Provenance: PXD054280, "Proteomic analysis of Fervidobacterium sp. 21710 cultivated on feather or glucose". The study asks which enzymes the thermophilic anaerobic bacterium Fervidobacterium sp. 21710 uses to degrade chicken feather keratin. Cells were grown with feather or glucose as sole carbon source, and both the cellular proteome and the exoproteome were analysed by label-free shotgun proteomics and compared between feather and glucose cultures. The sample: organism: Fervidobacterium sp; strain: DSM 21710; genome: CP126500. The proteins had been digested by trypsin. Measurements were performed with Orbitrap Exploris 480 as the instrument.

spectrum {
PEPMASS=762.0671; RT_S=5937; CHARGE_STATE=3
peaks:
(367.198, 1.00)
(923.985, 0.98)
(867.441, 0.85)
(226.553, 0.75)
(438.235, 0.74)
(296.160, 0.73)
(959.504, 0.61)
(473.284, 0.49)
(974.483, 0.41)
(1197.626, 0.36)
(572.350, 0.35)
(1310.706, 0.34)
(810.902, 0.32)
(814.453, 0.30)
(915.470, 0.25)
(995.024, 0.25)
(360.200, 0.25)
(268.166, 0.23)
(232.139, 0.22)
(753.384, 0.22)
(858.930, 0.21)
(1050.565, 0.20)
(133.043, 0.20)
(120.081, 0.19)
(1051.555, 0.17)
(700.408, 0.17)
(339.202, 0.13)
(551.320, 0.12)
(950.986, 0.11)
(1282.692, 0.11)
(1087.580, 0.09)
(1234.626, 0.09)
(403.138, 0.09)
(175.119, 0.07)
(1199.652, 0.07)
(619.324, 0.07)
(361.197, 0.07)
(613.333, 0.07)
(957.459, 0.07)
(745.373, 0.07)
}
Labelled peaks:
  175.12 y1
  232.14 y2
  360.20 y3
  473.28 y4
  572.35 y5
  700.41 y6
  814.45 y7
  974.48 y8
  1087.58 y9
  1234.63 y10
  753.38 y12^2
  810.90 y13^2
  867.44 y14^2
  923.99 y15^2
  959.50 y16^2
  995.02 y17^2
  1051.56 y18^2
  296.16 b3
  367.20 b4
  438.24 b5
  551.32 b6
  1050.57 b10
  1197.63 b11
  1310.71 b12
  957.46 y8-NH3
  858.93 y14-NH3^2
  915.47 y15-NH3^2
  950.99 y16-NH3^2
  268.17 a3
  339.20 a4
  403.14 int(C(+57.02)NQ)
  120.08 immonium F
  133.04 immonium C(cam)
Rank 1: (-17.03)-QALAALIDRDFIC(+57.02)NQVLQGR
Match confidence: possible
Close rivals: (-17.03)-QAIAALIDRDFIC(+57.02)NQVLQGR - possible
These differ only by I and L, which have the same mass.
Neutral mass: 2283.179 Da